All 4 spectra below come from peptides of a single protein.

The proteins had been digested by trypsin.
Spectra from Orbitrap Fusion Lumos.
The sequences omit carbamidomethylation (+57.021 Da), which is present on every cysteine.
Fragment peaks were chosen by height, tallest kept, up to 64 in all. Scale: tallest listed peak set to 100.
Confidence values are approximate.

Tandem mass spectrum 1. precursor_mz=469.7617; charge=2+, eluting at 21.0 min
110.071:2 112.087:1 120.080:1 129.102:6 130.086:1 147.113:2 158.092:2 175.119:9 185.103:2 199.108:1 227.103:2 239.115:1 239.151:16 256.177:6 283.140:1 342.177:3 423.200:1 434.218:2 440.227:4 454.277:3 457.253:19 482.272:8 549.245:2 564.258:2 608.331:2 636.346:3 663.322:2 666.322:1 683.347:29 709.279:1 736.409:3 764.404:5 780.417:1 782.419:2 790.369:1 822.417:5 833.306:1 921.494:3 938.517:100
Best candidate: VRPEPGQR, 0.99
Annotation: {"112.087": "imm(R-NH3)", "158.092": "y_1-NH3", "175.119": "y_1", "199.108": "int. PE-CO", "227.103": "int. PE", "239.151": "b_2-NH3", "256.177": "b_2", "283.140": "int. PGQ", "342.177": "y_6^2", "440.227": "y_4-NH3", "454.277": "a_4", "457.253": "y_4", "482.272": "b_4", "636.346": "b_6", "666.322": "y_6-NH3", "683.347": "y_6", "736.409": "a_7", "764.404": "b_7", "822.417": "y_7-NH3", "938.517": "precursor"}

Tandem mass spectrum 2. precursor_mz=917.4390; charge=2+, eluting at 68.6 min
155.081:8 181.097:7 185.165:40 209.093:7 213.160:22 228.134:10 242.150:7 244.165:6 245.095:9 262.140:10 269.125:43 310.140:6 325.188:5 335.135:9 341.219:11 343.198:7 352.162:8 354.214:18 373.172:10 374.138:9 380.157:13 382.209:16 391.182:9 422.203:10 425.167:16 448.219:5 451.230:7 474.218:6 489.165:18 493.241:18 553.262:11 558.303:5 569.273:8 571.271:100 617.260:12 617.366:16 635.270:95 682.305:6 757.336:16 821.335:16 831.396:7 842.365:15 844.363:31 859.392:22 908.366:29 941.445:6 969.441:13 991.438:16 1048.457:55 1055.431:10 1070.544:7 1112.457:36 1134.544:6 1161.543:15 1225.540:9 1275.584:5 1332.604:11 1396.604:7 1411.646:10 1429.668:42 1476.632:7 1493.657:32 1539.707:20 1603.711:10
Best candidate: IVQPGNLGFSGEPM(+15.99)EDK, 0.99
Annotation: {"185.165": "a_2", "213.160": "b_2", "262.140": "y_2", "269.125": "int. PGN", "325.188": "int. VQP", "341.219": "b_3", "373.172": "y_3-H2O", "374.138": "int. EPM(+15.99)", "382.209": "int. VQPG", "391.182": "y_3", "474.218": "y_4-CH4SO", "489.165": "int. PM(+15.99)ED", "571.271": "y_5-CH4SO", "617.260": "y_5-H2O", "635.270": "y_5", "757.336": "y_7-CH4SO", "821.335": "y_7", "844.363": "y_8-CH4SO", "908.366": "y_8", "991.438": "y_9-CH4SO", "1048.457": "y_10-CH4SO", "1055.431": "y_9", "1112.457": "y_10", "1161.543": "y_11-CH4SO", "1225.540": "y_11", "1275.584": "y_12-CH4SO", "1332.604": "y_13-CH4SO", "1396.604": "y_13", "1476.632": "y_14-NH3", "1493.657": "y_14", "1603.711": "y_15-H2O"}

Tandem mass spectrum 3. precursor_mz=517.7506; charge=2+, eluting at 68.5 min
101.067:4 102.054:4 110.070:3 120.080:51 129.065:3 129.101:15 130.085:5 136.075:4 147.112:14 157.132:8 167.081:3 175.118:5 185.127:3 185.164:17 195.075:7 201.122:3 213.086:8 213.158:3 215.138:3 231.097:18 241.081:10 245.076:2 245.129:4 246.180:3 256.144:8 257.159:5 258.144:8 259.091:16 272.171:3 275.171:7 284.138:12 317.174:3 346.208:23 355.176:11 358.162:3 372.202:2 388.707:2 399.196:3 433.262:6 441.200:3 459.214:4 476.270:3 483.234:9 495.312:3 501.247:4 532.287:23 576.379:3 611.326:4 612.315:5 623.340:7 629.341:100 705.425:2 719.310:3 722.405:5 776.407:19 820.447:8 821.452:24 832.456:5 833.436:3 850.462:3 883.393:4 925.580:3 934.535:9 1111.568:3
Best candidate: EEFPWAQK, 0.99
Annotation: {"102.054": "a_1", "120.080": "imm(F)", "129.101": "y_1-H2O", "130.085": "y_1-NH3", "147.112": "y_1", "231.097": "a_2", "241.081": "b_2-H2O", "245.129": "int. FP", "256.144": "int. PW-CO", "257.159": "y_2-H2O", "258.144": "y_2-NH3", "259.091": "b_2", "275.171": "y_2", "284.138": "int. PW", "346.208": "y_3", "355.176": "int. PWA", "388.707": "y_6^2", "483.234": "int. PWAQ", "532.287": "y_4", "612.315": "y_5-NH3", "629.341": "y_5", "776.407": "y_6"}

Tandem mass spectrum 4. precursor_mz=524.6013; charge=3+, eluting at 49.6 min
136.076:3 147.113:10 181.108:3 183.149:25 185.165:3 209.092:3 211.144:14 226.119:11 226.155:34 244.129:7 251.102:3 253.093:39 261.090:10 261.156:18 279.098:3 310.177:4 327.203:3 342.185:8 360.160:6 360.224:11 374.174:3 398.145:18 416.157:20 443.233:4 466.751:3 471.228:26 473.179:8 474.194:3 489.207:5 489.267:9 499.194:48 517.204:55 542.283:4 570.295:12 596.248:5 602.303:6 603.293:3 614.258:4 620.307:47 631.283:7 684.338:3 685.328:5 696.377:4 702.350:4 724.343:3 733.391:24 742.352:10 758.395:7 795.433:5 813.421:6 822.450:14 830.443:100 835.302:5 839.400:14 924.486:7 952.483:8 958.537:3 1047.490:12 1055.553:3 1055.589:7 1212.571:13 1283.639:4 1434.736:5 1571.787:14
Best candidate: HDYTPKPIMEVNK, 0.99
Annotation: {"136.076": "imm(Y)", "147.113": "y_1", "183.149": "int. PI-CO", "211.144": "int. PI", "226.155": "int. PK", "244.129": "y_2-NH3", "251.102": "int. DY-CO", "253.093": "b_2", "261.090": "int. ME", "261.156": "y_2", "279.098": "int. DY", "327.203": "int. TPK", "342.185": "int. PIM", "360.160": "int. MEV", "360.224": "y_3", "374.174": "int. IME", "398.145": "b_3-H2O", "416.157": "b_3", "471.228": "int. PIME", "489.207": "a_4", "489.267": "y_4", "499.194": "b_4-H2O", "517.204": "b_4", "570.295": "int. PIMEV", "596.248": "b_5-H2O", "614.258": "b_5", "620.307": "y_5", "684.338": "int. PIMEVN", "696.377": "int. PKPIME", "724.343": "b_6-H2O", "733.391": "y_6", "742.352": "b_6", "813.421": "y_7-NH3", "830.443": "y_7", "839.400": "b_7", "952.483": "b_8", "958.537": "y_8", "1055.589": "y_9", "1212.571": "b_10", "1434.736": "y_12", "1571.787": "precursor"}

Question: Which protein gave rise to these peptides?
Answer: Protein FAM154B (g.17427, A0A1B6FNK7, Cuerna arida).

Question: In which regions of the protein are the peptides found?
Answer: HDYTPKPIMEVNK (134-146), IVQPGNLGFSGEPMEDK (147-163), EEFPWAQK (216-223), VRPEPGQR (305-312).

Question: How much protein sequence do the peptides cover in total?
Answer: 46/318 residues (14%).